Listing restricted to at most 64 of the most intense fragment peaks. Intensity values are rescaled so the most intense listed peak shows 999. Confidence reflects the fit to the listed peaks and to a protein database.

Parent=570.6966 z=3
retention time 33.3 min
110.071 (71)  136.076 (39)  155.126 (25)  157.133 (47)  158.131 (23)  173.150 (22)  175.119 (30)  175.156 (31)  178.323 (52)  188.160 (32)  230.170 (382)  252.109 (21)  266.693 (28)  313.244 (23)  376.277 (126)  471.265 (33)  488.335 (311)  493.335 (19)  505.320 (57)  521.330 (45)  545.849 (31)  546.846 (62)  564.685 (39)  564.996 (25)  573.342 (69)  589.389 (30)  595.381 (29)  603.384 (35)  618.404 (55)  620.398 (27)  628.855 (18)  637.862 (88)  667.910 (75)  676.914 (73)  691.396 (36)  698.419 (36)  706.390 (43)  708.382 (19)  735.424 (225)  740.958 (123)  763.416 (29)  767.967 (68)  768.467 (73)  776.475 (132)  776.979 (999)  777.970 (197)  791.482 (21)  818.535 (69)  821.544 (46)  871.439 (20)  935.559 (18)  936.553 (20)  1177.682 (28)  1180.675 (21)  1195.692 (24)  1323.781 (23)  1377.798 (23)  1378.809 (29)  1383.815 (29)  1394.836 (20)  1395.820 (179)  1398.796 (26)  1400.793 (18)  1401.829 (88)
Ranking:
1. K(+229.16)YVDK(+229.16)LEK(+229.16), 0.85
2. (+229.16)-KYVDK(+229.16)LEK(+229.16), 0.15
Localization is not certain.
Mods: a TMT 6/10/11-plex tag on K1, a TMT 6/10/11-plex tag on K5 and a TMT 6/10/11-plex tag on K8 | Precursor error: -0.9 ppm | Share of listed intensity explained: 33% | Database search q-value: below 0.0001 | Taxon: Homo sapiens
Peak assignments, assuming the first:
- y1, 376.277
- y2, 505.320
- y3, 618.404
- y4++, 488.335
- y5++, 545.849
- y6++, 595.381
- y7++, 676.914
- b2, 521.330
- b3, 620.398
- b4, 735.424
- b5++, 546.846
- b6++, 603.384
- b7++, 667.910
- a2, 493.335
- Imm-Y, 136.076
- tag ion, 230.170

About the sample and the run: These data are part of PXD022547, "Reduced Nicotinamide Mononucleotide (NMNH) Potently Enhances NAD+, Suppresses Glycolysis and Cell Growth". organism=Homo sapiens. The study tests whether reduced nicotinamide mononucleotide (NMNH) raises NAD+ and NADH more strongly than NMN and how it affects glycolysis, the TCA cycle and cell growth. Proteomics of human cultured cells treated with NMNH or control used TMT sixplex labelling, so each run holds a mix of conditions, apparently split into HPLC fractions. The sample: material: cultured cells. Proteins were proteolysed with trypsin. Which instrument and fragmentation? Orbitrap Fusion Lumos and HCD.